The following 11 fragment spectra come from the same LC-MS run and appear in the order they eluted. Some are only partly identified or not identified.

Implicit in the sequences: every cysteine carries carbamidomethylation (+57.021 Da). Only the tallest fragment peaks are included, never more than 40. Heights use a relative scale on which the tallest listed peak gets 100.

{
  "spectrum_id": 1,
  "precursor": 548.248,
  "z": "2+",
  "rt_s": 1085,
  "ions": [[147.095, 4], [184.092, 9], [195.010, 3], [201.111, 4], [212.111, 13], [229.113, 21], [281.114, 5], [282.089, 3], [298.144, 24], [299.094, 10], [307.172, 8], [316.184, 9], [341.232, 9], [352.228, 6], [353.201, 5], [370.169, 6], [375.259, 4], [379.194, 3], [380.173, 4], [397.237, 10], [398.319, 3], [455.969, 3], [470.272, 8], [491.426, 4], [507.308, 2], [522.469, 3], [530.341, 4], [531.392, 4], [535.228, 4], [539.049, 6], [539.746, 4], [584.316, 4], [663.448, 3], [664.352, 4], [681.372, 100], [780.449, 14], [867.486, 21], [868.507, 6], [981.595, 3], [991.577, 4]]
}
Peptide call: NNSVPNYCK, probability 60%
Fragment annotation: 299.09 [b3-17]

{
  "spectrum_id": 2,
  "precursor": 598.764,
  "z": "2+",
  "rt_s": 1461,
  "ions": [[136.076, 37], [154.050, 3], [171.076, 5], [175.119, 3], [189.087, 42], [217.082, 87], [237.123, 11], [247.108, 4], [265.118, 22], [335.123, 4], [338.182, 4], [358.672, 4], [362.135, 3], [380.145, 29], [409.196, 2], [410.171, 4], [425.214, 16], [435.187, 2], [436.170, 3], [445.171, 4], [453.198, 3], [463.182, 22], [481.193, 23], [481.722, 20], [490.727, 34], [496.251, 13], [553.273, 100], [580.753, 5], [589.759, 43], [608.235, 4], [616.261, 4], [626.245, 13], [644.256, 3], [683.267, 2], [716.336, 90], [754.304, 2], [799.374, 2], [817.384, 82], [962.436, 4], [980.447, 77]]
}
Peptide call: SEYTYGASYR, probability 99%
Monoisotopic mass: 1195.5146 Da; Order taken from the database: S1-E2
Fragment annotation: 136.08 [immonium Y] | 175.12 [y1] | 189.09 [a2] | 217.08 [b2] | 237.12 [int(YT-28)] | 247.11 [int(YT-18)] | 265.12 [int(YT)] | 338.18 [y2] | 358.67 [y6(2+)] | 362.14 [b3-18] | 380.15 [b3] | 409.20 [y7(2+)] | 425.21 [y3] | 453.20 [a4] | 463.18 [b4-18] | 481.19 [b4] | 481.72 [y8-18(2+)] | 490.73 [y8(2+)] | 496.25 [y4] | 553.27 [y5] | 589.76 [prec-18(2+)] | 616.26 [a5] | 626.25 [b5-18] | 644.26 [b5] | 683.27 [b6-18] | 716.34 [y6] | 754.30 [b7-18] | 799.37 [y7-18] | 817.38 [y7] | 962.44 [y8-18] | 980.45 [y8]

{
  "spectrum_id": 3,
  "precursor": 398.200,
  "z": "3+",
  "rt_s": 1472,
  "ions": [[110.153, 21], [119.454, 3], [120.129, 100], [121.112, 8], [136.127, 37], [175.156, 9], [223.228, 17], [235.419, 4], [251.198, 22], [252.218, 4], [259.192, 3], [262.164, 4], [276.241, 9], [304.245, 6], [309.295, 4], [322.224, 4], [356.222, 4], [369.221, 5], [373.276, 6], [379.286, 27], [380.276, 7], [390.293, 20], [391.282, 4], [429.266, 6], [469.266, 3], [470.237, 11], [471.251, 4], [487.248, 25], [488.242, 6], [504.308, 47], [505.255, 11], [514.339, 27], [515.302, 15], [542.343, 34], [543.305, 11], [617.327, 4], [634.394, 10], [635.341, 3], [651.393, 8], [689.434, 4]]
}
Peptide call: HLAGYFNNTR, probability 60%
Fragment annotation: -

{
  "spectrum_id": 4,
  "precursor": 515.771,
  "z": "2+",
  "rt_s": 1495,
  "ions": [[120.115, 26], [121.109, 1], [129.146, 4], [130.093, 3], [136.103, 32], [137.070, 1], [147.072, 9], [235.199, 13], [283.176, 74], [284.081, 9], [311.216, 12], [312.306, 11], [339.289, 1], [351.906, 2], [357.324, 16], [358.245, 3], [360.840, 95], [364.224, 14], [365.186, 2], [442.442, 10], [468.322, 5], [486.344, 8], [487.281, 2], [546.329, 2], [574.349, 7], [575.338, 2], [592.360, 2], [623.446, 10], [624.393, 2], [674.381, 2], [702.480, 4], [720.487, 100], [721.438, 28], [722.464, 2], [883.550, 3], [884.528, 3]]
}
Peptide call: FYPHEPLK, probability 60%
Fragment annotation: -

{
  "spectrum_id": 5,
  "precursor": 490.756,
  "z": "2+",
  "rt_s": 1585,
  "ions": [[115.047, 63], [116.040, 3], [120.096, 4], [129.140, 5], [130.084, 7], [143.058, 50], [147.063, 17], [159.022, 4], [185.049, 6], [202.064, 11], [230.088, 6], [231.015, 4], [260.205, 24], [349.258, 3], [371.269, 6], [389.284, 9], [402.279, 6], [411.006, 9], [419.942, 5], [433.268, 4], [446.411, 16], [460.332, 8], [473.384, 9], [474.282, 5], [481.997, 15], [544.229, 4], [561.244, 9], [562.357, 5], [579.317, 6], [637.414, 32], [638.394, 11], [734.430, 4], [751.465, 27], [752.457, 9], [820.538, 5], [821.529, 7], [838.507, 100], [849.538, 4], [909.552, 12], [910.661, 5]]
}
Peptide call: AASNFTEIK, probability 60%
Fragment annotation: 130.08 [y1-17]

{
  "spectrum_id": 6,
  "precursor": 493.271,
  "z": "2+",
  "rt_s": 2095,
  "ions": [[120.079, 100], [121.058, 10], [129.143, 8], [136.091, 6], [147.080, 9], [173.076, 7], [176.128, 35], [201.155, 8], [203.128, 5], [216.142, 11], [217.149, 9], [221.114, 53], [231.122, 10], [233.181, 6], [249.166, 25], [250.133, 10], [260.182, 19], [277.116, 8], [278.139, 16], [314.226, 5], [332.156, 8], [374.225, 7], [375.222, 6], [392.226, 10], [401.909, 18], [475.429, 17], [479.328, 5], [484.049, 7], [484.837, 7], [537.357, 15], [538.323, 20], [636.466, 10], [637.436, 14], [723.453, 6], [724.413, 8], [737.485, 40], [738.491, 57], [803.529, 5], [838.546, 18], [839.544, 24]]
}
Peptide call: FTTVYNLK, probability 60%
Fragment annotation: 120.08 [immonium F] | 332.16 [b3-18]

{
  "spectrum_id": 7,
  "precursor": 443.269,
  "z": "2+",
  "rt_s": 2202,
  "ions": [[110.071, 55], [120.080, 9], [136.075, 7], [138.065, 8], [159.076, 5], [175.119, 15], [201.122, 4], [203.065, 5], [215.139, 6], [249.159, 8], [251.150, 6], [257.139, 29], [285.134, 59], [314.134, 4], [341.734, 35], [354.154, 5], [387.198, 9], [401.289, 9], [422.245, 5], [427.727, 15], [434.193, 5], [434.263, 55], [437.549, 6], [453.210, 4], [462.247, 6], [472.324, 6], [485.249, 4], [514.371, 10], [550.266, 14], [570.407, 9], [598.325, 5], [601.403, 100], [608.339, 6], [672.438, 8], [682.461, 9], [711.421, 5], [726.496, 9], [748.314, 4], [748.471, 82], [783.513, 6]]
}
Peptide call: HFSLLLR, probability 99%
Monoisotopic mass: 884.5232 Da; Order taken from the database: none
Fragment annotation: 110.07 [immonium H] | 120.08 [immonium F] | 175.12 [y1] | 201.12 [int(SL)] | 257.14 [a2] | 285.13 [b2] | 354.15 [b3-18] | 401.29 [y3] | 434.26 [prec-18(2+)] | 485.25 [b4] | 514.37 [y4] | 598.33 [b5] | 601.40 [y5] | 711.42 [b6] | 748.47 [y6]

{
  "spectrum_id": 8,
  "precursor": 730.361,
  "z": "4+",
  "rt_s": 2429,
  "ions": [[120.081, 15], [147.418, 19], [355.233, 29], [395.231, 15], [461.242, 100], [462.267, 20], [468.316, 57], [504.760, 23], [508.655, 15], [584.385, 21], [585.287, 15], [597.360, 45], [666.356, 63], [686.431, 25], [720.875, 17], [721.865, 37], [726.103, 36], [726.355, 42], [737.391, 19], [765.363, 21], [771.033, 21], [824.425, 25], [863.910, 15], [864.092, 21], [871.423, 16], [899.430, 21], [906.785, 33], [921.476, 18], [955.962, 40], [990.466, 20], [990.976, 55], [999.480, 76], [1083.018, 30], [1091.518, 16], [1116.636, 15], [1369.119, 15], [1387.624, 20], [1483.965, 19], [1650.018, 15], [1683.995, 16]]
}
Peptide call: AEEIFNCHLQRPLSSGASPSAGFSSLR, probability 90%
Monoisotopic mass: 2917.4141 Da; Order taken from the database: A1-E2, E3-A17, G22-F23, S24-R27
Fragment annotation: 120.08 [immonium F] | 461.24 [y9(2+)] | 462.27 [y4] | 504.76 [y10(2+)] | 666.36 [y6] | 726.10 [prec-17(4+)] | 726.36 [prec-17(4+) M+1] | 737.39 [y7] | 824.43 [y8] | 906.79 [y25(3+)] | 921.48 [y9] | 955.96 [b17(2+)] | 990.47 [b18-18(2+)] | 999.48 [b18(2+)] | 1091.52 [b20(2+)]

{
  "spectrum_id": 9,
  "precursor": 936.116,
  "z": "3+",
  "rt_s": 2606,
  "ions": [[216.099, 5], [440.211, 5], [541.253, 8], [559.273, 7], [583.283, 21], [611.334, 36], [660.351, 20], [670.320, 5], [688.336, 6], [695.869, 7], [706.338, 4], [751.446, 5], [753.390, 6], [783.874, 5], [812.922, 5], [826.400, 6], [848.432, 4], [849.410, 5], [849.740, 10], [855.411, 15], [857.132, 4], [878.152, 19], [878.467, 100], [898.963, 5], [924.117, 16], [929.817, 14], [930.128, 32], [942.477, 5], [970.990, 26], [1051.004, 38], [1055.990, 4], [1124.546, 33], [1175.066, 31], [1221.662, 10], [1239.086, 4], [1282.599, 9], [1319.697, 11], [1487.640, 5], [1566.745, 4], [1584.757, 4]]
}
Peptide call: ELSQTFCGSTAYAAPEVLQGIPHDSK, probability 99%
Monoisotopic mass: 2805.3280 Da; Order taken from the database: E1-L2, Y12-A13, P15-Q19, G20-I21, P22-K26
Fragment annotation: 216.10 [int(SQ)] | 440.21 [b4-18] | 559.27 [b5] | 583.28 [y5] | 660.35 [y12(2+)] | 688.34 [b6-18] | 695.87 [y13(2+)] | 706.34 [b6] | 753.39 [y7] | 812.92 [y15(2+)] | 826.40 [y23(3+)] | 848.43 [y16(2+)] | 855.41 [y24(3+)] | 898.96 [y17(2+)] | 942.48 [y18(2+)] | 970.99 [y19(2+)] | 1051.00 [y20(2+)] | 1124.55 [y21(2+)] | 1175.07 [y22(2+)] | 1239.09 [y23(2+)] | 1282.60 [y24(2+)] | 1319.70 [y12] | 1487.64 [b14]

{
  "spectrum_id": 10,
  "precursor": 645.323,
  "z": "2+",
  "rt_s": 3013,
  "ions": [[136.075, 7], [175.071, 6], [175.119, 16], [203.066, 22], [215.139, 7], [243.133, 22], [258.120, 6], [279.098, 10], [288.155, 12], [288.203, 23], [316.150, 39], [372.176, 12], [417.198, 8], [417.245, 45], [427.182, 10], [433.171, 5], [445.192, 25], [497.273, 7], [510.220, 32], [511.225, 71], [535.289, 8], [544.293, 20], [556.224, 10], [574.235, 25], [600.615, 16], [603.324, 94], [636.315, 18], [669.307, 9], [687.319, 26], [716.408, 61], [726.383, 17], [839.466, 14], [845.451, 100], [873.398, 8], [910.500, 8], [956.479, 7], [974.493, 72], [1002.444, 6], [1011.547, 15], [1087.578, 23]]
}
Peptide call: SDLEELWELR, probability 99%
Monoisotopic mass: 1288.6299 Da; Order taken from the database: S1-D2
Fragment annotation: 175.07 [a2] | 175.12 [y1] | 203.07 [b2] | 215.14 [int(LE-28)] | 243.13 [int(LE)] | 288.16 [a3] | 288.20 [y2] | 316.15 [b3] | 372.18 [int(LEE)] | 417.20 [a4] | 417.25 [y3] | 427.18 [b4-18] | 445.19 [b4] | 535.29 [y8-18(2+)] | 544.29 [y8(2+)] | 556.22 [b5-18] | 574.24 [b5] | 603.32 [y4] | 636.32 [prec-18(2+)] | 669.31 [b6-18] | 687.32 [b6] | 716.41 [y5] | 845.45 [y6] | 873.40 [b7] | 956.48 [y7-18] | 974.49 [y7] | 1002.44 [b8] | 1087.58 [y8]

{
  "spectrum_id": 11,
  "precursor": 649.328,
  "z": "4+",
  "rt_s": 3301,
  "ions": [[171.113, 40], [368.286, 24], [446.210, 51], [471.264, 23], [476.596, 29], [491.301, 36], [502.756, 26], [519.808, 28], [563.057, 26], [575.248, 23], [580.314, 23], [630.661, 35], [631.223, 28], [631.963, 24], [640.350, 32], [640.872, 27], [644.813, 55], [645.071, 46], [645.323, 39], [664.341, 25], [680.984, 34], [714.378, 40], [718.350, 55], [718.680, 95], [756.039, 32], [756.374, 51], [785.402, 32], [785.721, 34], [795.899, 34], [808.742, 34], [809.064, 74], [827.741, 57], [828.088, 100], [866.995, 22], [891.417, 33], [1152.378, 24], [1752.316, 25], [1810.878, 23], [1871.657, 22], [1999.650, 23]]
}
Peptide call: IGASLLFVTEHCYVLPMSYTHR, probability 90%
Monoisotopic mass: 2593.2821 Da; Order taken from the database: A3-S4, L6-V14, P16-R22
Fragment annotation: 171.11 [b2] | 446.21 [y7(2+)] | 502.76 [y8(2+)] | 644.81 [prec-18(4+)] | 645.07 [prec-17(4+)] | 645.32 [y5-18] | 718.35 [y17(3+)] | 718.68 [y17(3+) M+1] | 756.04 [y18(3+)] | 756.37 [y18(3+) M+1] | 795.90 [b14(2+)] | 808.74 [y20(3+)] | 827.74 [y21(3+)] | 891.42 [y7]

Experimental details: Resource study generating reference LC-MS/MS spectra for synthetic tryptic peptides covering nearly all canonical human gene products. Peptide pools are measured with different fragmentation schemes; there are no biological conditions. Recorded for this sample: run type: standard. For these spectra the fragmentation method was HCD. No biological sample was used; the peptides were synthesised.